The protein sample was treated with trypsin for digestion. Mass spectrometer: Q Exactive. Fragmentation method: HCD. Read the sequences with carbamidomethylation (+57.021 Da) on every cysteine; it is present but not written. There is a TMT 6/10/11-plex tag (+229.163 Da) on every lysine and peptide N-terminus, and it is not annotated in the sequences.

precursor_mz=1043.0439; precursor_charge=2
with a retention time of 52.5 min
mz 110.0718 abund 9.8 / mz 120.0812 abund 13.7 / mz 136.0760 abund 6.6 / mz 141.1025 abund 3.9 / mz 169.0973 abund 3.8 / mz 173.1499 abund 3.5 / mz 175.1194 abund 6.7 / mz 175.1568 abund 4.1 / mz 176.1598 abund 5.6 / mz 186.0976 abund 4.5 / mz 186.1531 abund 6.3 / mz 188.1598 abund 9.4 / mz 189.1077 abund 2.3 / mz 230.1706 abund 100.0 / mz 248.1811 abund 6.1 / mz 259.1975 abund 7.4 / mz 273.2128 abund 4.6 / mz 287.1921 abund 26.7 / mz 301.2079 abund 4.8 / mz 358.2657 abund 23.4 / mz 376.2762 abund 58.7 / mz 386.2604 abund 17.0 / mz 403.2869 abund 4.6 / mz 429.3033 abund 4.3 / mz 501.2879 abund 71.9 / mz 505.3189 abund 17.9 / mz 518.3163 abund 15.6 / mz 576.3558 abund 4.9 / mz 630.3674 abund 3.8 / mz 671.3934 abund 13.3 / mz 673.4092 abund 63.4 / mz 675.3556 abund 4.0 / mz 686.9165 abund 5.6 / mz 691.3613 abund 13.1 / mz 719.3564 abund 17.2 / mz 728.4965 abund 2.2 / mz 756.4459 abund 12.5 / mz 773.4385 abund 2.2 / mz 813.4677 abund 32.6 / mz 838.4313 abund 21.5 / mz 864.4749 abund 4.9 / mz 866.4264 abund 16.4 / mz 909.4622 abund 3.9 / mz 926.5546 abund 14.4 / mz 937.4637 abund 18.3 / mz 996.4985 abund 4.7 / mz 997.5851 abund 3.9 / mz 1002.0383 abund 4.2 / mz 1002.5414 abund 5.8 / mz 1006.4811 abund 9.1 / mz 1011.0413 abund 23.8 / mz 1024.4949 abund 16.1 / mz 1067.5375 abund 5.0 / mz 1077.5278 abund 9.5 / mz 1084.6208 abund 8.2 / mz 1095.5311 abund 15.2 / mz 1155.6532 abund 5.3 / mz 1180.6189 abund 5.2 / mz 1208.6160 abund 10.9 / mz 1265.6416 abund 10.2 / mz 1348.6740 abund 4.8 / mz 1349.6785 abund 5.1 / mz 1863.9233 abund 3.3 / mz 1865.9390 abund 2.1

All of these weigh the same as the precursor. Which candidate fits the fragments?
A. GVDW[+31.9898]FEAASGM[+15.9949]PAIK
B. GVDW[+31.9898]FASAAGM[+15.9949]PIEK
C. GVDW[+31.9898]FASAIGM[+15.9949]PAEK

C - GVDW[+31.9898]FASAIGM[+15.9949]PAEK.

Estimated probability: 0.90
Marked peaks: 120.0812 = F immonium | 141.1025 = internal-PA-CO | 169.0973 = internal-PA | 230.1706 = tag ion | 259.1975 = a1 | 287.1921 = b1 | 358.2657 = a2 | 376.2762 = y1 | 386.2604 = b2 | 501.2879 = b3 | 505.3189 = y2 | 576.3558 = y3 | 673.4092 = y4 | 675.3556 = y11-NH3(2+) | 691.3613 = a4 | 719.3564 = b4 | 756.4459 = y5-CH4SO | 813.4677 = y6-CH4SO | 838.4313 = a5 | 866.4264 = b5 | 909.4622 = a6 | 926.5546 = y7-CH4SO | 937.4637 = b6 | 996.4985 = a7 | 997.5851 = y8-CH4SO | 1006.4811 = b7-H2O | 1011.0413 = precursor-CH4SO(2+) | 1024.4949 = b7 | 1067.5375 = a8 | 1077.5278 = b8-H2O | 1084.6208 = y9-CH4SO | 1095.5311 = b8 | 1155.6532 = y10-CH4SO | 1180.6189 = a9 | 1208.6160 = b9 | 1265.6416 = b10 | 1348.6740 = b11-CH4SO | 1349.6785 = b11-CH4SO+i